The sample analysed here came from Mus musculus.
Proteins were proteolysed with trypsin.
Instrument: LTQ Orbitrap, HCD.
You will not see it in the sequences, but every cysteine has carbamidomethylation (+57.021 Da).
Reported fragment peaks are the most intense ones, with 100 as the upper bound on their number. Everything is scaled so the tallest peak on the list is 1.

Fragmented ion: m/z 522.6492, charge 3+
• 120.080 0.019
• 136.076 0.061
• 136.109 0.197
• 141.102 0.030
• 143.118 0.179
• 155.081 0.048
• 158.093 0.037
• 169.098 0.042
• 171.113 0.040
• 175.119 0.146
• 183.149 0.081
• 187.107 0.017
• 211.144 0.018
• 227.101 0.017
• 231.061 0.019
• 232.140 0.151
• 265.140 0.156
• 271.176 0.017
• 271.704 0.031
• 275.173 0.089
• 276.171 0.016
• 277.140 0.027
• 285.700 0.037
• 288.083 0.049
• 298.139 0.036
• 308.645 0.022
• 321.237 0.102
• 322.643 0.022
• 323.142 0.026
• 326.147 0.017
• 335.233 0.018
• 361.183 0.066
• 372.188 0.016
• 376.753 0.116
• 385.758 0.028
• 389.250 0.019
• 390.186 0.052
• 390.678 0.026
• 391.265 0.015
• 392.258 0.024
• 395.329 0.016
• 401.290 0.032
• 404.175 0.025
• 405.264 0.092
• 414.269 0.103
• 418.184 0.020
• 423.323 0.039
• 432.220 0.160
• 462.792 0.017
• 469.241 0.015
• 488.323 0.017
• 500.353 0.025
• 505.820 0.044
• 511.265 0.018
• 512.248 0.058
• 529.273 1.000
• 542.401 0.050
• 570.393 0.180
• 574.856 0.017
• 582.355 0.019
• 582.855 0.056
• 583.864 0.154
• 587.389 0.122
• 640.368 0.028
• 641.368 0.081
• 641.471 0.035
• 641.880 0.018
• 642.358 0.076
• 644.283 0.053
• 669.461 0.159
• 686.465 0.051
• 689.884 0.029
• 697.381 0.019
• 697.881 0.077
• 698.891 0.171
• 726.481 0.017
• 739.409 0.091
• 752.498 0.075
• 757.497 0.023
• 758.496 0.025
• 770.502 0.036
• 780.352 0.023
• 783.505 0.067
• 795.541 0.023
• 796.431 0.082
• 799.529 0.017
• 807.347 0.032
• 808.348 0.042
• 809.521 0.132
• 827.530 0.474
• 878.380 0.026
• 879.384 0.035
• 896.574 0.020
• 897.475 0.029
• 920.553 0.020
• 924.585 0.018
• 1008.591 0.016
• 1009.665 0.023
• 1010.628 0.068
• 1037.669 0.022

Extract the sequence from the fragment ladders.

Precursor: m/z 522.6492; charge: 3+; neutral mass: 1564.926 Da.

Start at 19.018 (water plus a proton) and follow the y series from the C-terminus:
y1 175.119: +156.101 = R
y2 232.140: +57.021 = G
y3 361.183: +129.043 = E
y4 432.220: +71.037 = A
y5 529.273: +97.053 = P
y6 642.358: +113.085 = L/I
y7 739.409: +97.051 = P
y8 796.431: +57.022 = G
y9 897.475: +101.044 = T
The whole peptide (MH+) lies 668.46 above the last y ion, matching residues left unassigned

b-ion ladder, read starting at the N-terminus, from a single proton (1.007):
b ion 423.323: +422.316 = residues left unassigned
b ion 570.393: +147.070 = F
b ion 669.461: +99.068 = V
b ion 770.502: +101.041 = T
b ion 827.530: +57.028 = G
b ion 924.585: +97.055 = P
b ion 1037.669: +113.084 = L/I

Combined: <422.316>FVTGPLPAEGR. These steps give only the mass of each gap. Any L could be I.

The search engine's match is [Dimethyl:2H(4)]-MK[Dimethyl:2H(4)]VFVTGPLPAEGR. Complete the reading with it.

422.316 Da is [Dimethyl:2H(4)]-MK[Dimethyl:2H(4)]V, whose residues add up to 422.317.
The peptide's calculated mass is 1564.925 Da.

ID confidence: highly likely
Peaks accounted for: {"y1+ +R": 175.119, "y2+ +G": 232.140, "y3+ +E": 361.183, "y4+ +A": 432.220, "y5+ +P": 529.273, "y5++": 265.140, "y6+ +L": 642.358, "y7+ +P": 739.409, "y8+ +G": 796.431, "y9+ +T": 897.475, "b3+ +[Dimethyl:2H(4)]-MK[Dimethyl:2H(4)]V": 423.323, "b4+ +F": 570.393, "b4++": 285.700, "b5+ +V": 669.461, "b5++": 335.233, "b6+ +T": 770.502, "b6++": 385.758, "b7+ +G": 827.530, "b7++": 414.269, "b8+ +P": 924.585, "b8++": 462.792, "b9+ +L": 1037.669, "y1-NH3+": 158.093, "y5-H2O+": 511.265, "y5-NH3+": 512.248, "b6-H2O+": 752.498, "b6-H2O++": 376.753, "b7-H2O+": 809.521, "b7-H2O++": 405.264, "a1+": 136.109, "a3+": 395.329, "a4+": 542.401, "a5+": 641.471, "int PA-CO": 141.102, "int GP": 155.081, "int PA": 169.098, "int PL-CO": 183.149, "int PL": 211.144, "int PAE": 298.139, "imm. F": 120.080}